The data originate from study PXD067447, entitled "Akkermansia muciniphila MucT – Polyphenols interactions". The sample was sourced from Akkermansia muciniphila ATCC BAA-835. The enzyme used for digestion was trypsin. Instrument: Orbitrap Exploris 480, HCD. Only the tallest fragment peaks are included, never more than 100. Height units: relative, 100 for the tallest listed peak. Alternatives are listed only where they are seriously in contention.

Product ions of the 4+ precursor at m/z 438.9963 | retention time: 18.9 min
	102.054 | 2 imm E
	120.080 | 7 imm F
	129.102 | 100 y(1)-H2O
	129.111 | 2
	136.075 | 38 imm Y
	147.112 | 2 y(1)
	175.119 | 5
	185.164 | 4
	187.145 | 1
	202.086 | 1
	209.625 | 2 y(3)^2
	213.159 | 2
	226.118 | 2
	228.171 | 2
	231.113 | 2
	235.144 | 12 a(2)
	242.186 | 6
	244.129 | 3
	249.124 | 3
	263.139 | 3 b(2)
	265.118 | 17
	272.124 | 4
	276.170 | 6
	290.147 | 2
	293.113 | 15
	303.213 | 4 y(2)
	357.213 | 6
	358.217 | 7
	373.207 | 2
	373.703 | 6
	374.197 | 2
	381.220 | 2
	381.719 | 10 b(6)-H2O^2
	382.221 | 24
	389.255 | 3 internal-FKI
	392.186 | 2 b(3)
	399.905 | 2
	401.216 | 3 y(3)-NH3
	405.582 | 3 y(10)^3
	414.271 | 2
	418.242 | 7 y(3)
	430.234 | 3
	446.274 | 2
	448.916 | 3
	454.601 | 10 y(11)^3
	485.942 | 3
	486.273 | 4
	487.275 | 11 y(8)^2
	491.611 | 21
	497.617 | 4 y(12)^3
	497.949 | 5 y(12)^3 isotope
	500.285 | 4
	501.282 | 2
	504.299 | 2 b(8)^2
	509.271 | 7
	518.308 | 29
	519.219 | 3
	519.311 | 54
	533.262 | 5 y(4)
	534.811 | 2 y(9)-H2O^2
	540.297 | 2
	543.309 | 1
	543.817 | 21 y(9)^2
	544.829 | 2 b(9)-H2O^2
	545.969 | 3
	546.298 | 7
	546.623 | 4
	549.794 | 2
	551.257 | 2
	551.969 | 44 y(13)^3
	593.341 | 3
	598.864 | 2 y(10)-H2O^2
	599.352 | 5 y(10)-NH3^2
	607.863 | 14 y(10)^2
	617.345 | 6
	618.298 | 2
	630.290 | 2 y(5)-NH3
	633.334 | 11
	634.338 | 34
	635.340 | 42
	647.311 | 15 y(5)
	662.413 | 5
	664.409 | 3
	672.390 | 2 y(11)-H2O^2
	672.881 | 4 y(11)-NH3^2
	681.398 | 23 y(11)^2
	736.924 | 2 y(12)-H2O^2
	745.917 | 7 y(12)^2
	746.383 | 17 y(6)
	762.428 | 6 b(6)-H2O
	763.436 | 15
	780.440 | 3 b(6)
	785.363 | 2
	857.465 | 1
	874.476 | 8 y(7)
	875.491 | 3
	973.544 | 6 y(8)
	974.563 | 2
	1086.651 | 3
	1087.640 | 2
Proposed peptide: VYEFKIVKVNDDRK
Estimated confidence: 0.99
Modified residues: none; Molecular formula: C80H129N21O23; Calculated monoisotopic mass: 1751.9570 Da; Precursor mass error: -0.5 ppm; Matched intensity: 50%; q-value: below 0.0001; Precursor neutral mass: 1751.956 Da